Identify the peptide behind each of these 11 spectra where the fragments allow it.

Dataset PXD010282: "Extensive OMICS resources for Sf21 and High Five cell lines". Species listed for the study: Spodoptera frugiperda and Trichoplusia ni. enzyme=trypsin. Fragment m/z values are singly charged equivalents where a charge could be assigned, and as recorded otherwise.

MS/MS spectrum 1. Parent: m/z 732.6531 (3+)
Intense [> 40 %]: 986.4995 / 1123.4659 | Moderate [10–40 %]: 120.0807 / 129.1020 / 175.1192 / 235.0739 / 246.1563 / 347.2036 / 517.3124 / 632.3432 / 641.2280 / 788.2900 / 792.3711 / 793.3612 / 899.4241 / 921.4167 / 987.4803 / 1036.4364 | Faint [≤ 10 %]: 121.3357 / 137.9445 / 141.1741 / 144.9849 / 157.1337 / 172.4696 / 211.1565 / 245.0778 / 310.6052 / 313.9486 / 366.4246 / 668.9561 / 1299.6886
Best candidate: M(+15.99)SSFGDFVALSDEC(+57.02)DAVTAR picked at isotope +2 (very strong, 99%)
Modifications: oxidation on M1 and carbamidomethylation on C14 | Calculated mass: 2192.9354 Da | Bond coverage: 12 of 19 | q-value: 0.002 | Species: Trichoplusia ni
Ion assignments: 1123.4659 [y10] | 792.3711 [y7] | 1036.4364 [y9] | 347.2036 [y3] | 632.3432 [y6] | 921.4167 [y8] | 517.3124 [y5] | 175.1192 [y1] | 788.2900 [b7] | 120.0807 [Imm-F] | 235.0739 [b2] | 641.2280 [b6] | 246.1563 [y2] | 245.0778 [int. DE]

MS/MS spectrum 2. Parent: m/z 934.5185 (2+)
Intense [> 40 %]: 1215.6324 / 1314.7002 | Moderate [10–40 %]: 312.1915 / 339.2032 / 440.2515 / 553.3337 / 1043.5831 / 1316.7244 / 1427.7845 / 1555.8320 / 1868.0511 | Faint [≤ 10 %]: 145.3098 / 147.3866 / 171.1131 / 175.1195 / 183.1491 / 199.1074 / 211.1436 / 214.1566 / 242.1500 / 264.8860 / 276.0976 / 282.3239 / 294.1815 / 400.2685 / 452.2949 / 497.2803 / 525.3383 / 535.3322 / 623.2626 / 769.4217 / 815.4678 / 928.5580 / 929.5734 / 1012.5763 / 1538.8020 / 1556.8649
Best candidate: TPIQIVGDDLTVTNPKR picked at isotope +1 (very strong, 99%)
Modifications: none | Calculated mass: 1866.0211 Da | Bond coverage: 10 of 16 | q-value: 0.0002
Ion assignments: 1215.6324 [y11] | 1314.7002 [y12] | 1427.7845 [y13] | 440.2515 [b4] | 1043.5831 [y9] | 553.3337 [b5] | 1555.8320 [y14] | 312.1915 [b3] | 339.2032 [int. PIQ] | 400.2685 [y3] | 928.5580 [y8] | 242.1500 [int. IQ] | 199.1074 [b2] | 175.1195 [y1] | 525.3383 [a5] | 183.1491 [int. PI-CO] | 815.4678 [y7] | 214.1566 [int. IQ-CO] | 171.1131 [a2] | 497.2803 [y4-NH3] | 294.1815 [b3-H2O] | 769.4217 [y14-H2O^2] | 211.1436 [int. PI]

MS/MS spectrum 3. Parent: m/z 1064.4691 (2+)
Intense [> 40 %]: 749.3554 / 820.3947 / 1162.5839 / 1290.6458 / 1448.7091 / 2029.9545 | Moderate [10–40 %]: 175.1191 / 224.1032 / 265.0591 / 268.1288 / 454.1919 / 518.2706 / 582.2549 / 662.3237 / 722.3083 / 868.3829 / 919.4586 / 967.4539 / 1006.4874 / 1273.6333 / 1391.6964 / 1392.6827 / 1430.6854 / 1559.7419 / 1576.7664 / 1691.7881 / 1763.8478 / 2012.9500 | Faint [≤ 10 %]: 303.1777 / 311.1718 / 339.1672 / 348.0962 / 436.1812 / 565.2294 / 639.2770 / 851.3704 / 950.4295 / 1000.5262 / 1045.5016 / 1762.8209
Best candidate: S(+79.97)PTADQGTQVGSVASGSSQQR (strong, 90%)
Modifications: phosphorylation on S1 | Calculated mass: 2126.9230 Da | Precursor error: +0.3 ppm | Bond coverage: 16 of 20 | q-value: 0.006
Ion assignments: 1448.7091 [y15] | 1162.5839 [y12] | 820.3947 [y8] | 749.3554 [y7] | 1290.6458 [y13] | 454.1919 [b5-H3PO4] | 1006.4874 [y10] | 662.3237 [y6] | 919.4586 [y9] | 1691.7881 [y17] | 582.2549 [b6-H3PO4] | 1576.7664 [y16] | 1391.6964 [y14] | 1559.7419 [y16-NH3] | 967.4539 [b10-H3PO4] | 268.1288 [b3-H3PO4] | 1430.6854 [y15-H2O] | 175.1191 [y1] | 868.3829 [b9-H3PO4] | 265.0591 [b2] | 518.2706 [y4] | 1273.6333 [y13-NH3] | 1045.5016 [y11-H2O] | 1762.8209 [y18] | 339.1672 [b4-H3PO4] | 303.1777 [y2] | 348.0962 [b3-H2O] | 639.2770 [b7-H3PO4]

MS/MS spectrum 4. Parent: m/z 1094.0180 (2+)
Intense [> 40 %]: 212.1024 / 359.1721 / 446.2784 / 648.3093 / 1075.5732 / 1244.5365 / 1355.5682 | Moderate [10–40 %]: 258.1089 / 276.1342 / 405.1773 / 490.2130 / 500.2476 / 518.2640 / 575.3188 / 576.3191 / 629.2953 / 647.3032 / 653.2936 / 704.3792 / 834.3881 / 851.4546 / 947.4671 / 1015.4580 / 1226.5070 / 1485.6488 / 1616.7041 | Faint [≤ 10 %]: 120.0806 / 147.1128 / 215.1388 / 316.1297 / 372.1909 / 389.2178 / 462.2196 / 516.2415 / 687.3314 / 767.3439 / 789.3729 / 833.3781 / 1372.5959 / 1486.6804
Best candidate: VIPNFMLQGGDFTNHN(-17.03)GTGGK (very weak, 35%)
Ion assignments: 1244.5365 [y13] | 359.1721 [int. PNF] | 1355.5682 [y14-NH3] | 1485.6488 [y15] | 653.2936 [y7] | 490.2130 [int. PNFM] | 1226.5070 [y13-H2O] | 1616.7041 [y16] | 1015.4580 [y10] | 516.2415 [y6] | 767.3439 [y8] | 120.0806 [Imm-F] | 1372.5959 [y14] | 147.1128 [y1]

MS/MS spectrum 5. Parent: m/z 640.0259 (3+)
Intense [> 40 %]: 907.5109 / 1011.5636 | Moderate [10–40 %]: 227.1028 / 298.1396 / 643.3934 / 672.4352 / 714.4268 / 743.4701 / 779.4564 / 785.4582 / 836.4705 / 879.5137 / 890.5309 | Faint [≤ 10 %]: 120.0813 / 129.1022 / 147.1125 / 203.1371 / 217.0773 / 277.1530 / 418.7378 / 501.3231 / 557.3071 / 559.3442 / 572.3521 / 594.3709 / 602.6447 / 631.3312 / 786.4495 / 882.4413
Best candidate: (+43.01)-RPALLAGGGAPEAAAAAALAR (very weak, 35%)
Ion assignments: 1011.5636 [y11] | 907.5109 [b10] | 643.3934 [y7] | 779.4564 [b8] | 879.5137 [a10] | 298.1396 [int. APE] | 227.1028 [int. PE] | 785.4582 [y9] | 836.4705 [b9] | 714.4268 [y8] | 572.3521 [y6] | 594.3709 [b5] | 501.3231 [y5] | 418.7378 [b9^2]

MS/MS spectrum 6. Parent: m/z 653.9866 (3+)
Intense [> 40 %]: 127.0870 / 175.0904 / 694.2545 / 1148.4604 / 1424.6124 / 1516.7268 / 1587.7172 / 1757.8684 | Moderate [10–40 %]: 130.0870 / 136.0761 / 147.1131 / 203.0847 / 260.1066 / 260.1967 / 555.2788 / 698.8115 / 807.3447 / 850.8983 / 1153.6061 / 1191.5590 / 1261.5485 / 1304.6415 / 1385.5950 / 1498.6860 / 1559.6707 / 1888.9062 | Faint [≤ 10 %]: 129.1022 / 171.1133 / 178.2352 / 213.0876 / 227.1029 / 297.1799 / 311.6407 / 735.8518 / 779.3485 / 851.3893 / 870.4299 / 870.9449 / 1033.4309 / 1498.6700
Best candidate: AMGLAPDLPEDLYYLIK and a calcium ion in place of two protons (+37.947 Da), position not fixed by the fragments (strong, 90%)
Species: Spodoptera frugiperda
Ion assignments: 1757.8684 [y15] | 1424.6124 [b13] | 1516.7268 [y12] | 1148.4604 [b11] | 694.2545 [b7] | 175.0904 [a2] | 1261.5485 [b12] | 147.1131 [y1] | 136.0761 [Imm-Y] | 260.1066 [b3] | 807.3447 [b8] | 260.1967 [y2] | 130.0870 [y1-NH3] | 203.0847 [b2] | 1888.9062 [y16] | 1153.6061 [y9] | 129.1022 [y1-H2O] | 779.3485 [a8] | 171.1133 [int. GL] | 870.4299 [y15-H2O^2] | 227.1029 [int. PE] | 1033.4309 [b10]

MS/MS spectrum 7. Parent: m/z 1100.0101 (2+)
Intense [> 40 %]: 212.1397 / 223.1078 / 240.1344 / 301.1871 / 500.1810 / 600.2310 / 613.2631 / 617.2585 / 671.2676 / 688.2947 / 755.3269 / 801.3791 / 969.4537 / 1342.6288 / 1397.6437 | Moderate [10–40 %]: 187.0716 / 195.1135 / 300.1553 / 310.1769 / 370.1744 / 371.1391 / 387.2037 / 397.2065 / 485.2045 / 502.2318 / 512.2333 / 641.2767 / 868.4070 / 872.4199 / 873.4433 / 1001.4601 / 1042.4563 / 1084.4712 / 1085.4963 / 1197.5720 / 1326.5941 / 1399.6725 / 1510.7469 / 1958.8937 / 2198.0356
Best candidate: C(+39.99)GLGELMLPENEPGSSIMPGK (very weak, 35%)
Ion assignments: 500.1810 [b5] | 1342.6288 [y13] | 613.2631 [b6] | 301.1871 [y3] | 873.4433 [y9] | 300.1553 [int. LGE] | 371.1391 [b4]

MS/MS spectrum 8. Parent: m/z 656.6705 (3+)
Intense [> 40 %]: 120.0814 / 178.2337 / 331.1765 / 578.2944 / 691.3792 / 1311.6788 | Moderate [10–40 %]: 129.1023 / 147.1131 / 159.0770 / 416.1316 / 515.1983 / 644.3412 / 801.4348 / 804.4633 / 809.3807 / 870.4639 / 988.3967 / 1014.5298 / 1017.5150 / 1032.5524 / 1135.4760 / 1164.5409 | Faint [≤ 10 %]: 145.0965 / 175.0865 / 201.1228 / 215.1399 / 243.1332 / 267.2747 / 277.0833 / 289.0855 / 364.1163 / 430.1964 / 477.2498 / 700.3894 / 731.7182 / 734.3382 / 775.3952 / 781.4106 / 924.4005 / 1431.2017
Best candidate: KLETDLTSEM(+15.99)LLTGAW(+15.99)K (moderate, 75%)
Ion assignments: 331.1765 [y2-H2O] | 578.2944 [y5] | 691.3792 [y6] | 1164.5409 [b10] | 129.1023 [y1-H2O] | 1017.5150 [b9] | 804.4633 [y7] | 870.4639 [b8-H2O] | 801.4348 [b7] | 147.1131 [y1] | 700.3894 [b6] | 364.1163 [int. SEM(+15.99)] | 477.2498 [y4]

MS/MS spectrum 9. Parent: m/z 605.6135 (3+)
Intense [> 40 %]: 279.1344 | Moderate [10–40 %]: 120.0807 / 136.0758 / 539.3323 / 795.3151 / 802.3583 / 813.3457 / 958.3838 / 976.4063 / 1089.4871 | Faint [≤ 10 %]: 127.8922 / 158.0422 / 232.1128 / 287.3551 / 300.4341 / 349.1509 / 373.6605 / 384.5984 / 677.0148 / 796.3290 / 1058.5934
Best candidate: THN(+0.98)GESVSYLFSNVPY (moderate, 75%)
Ion assignments: 279.1344 [y2] | 136.0758 [Imm-Y] | 120.0807 [Imm-F] | 795.3151 [b8-H2O] | 1089.4871 [b10] | 976.4063 [b9] | 958.3838 [b9-H2O] | 813.3457 [b8] | 349.1509 [int. FSN]

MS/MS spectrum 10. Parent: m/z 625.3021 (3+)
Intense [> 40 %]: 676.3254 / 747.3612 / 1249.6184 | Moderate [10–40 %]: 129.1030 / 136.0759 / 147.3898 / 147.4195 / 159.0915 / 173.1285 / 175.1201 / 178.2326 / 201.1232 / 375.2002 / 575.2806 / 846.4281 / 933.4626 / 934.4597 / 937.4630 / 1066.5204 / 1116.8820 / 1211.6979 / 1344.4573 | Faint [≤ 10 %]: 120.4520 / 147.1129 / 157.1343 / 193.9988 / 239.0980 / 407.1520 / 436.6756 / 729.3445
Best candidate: ISVYYNEASVATAENGGK picked at isotope +1 (moderate, 75%); ISVYYN(+0.98)EASVATAENGGK (very weak, 15%)
The extra dalton could be deamidation or an isotope peak.
Ion assignments, taking the likeliest candidate: 747.3612 [y8] | 676.3254 [y7] | 575.2806 [y6] | 173.1285 [a2] | 375.2002 [y4] | 846.4281 [y9] | 201.1232 [b2] | 934.4597 [y10 iso1] | 933.4626 [y10] | 129.1030 [y1-H2O] | 136.0759 [Imm-Y] | 147.1129 [y1] | 729.3445 [y8-H2O]

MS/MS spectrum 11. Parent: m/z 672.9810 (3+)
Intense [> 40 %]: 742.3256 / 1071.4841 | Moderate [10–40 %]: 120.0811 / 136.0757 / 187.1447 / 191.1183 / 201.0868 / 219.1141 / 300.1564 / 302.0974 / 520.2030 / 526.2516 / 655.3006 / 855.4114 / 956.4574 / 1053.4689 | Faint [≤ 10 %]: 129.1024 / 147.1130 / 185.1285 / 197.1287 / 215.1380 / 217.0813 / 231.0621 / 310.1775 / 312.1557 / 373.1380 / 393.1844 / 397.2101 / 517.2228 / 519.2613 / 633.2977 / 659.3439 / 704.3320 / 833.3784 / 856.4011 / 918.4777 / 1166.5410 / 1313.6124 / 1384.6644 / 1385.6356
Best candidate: AFDDAIAELDTLSEESYK (very strong, 99%)
Modifications: none | Calculated mass: 2015.9211 Da | Precursor error: +0.0 ppm | Bond coverage: 14 of 17 | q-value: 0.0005
Ion assignments: 742.3256 [y6] | 1071.4841 [y9] | 191.1183 [a2] | 855.4114 [y7] | 956.4574 [y8] | 120.0811 [Imm-F] | 302.0974 [int. DDA] | 526.2516 [y4] | 201.0868 [int. AE] | 655.3006 [y5] | 520.2030 [b5] | 1053.4689 [y9-H2O] | 300.1564 [int. DAI] | 136.0757 [Imm-Y] | 187.1447 [int. TL-CO] | 219.1141 [b2] | 633.2977 [b6] | 310.1775 [y2] | 397.2101 [y3] | 1384.6644 [y12] | 231.0621 [int. DD] | 217.0813 [int. DT] | 185.1285 [int. AI] | 833.3784 [b8] | 147.1130 [y1] | 215.1380 [int. TL] | 1166.5410 [y10-H2O] | 1313.6124 [y11] | 129.1024 [y1-H2O] | 197.1287 [int. TL-H2O] | 704.3320 [b7]